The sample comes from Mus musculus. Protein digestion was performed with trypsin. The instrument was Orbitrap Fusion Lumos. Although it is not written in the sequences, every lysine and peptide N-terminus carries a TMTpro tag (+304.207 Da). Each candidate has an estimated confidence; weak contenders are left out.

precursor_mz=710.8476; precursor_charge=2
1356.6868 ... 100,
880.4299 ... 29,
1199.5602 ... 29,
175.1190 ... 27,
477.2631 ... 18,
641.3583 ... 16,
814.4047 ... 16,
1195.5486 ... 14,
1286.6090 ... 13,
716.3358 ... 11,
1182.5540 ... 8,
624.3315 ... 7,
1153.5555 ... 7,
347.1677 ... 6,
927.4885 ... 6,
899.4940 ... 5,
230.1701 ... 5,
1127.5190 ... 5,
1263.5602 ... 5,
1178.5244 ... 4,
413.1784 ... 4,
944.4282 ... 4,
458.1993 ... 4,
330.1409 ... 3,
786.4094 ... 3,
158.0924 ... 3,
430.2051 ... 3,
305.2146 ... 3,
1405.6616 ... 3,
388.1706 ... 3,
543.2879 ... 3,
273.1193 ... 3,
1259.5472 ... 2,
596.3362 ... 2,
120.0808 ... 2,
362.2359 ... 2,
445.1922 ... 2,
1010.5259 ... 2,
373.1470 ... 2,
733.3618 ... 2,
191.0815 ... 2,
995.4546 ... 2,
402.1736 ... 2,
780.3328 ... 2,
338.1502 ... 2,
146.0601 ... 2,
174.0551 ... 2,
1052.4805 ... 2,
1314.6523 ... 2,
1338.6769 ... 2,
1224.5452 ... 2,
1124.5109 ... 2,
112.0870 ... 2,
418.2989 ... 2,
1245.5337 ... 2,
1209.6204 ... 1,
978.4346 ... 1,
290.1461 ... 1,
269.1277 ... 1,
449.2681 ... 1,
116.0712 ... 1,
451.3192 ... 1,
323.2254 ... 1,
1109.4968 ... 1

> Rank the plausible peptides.
1. GDFW[Trp->Kynurenin]LM[Oxidation]GDR 90%

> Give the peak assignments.
880.43	y7-CH4SO+
175.12	y1+
477.26	b2+
814.40	b4+
624.33	b3+
347.17	y3+
927.49	b5+
899.49	a5+
944.43	y7+
330.14	y3-NH3+
786.41	a4+
158.09	y1-NH3+
430.21	y4-CH4SO+
305.21	cleaved tag
543.29	y5-CH4SO+
273.12	y2-NH3+
596.34	a3+
120.08	imm. F
362.24	b1+
1010.53	b6-CH4SO+
733.36	y6-CH4SO+
995.45	y8-CH4SO+
780.33	y6-NH3+
112.09	imm. R-NH3
290.15	y2+
449.27	a2+

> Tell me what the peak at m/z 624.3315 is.
m/z 624.3315 is identified as b3+, representing the first 3 residues (GDF), charge 1+.

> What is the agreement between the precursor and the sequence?
Referenced to the computed m/z of 710.8461, the error is +2.0 ppm.

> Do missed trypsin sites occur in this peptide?
Zero.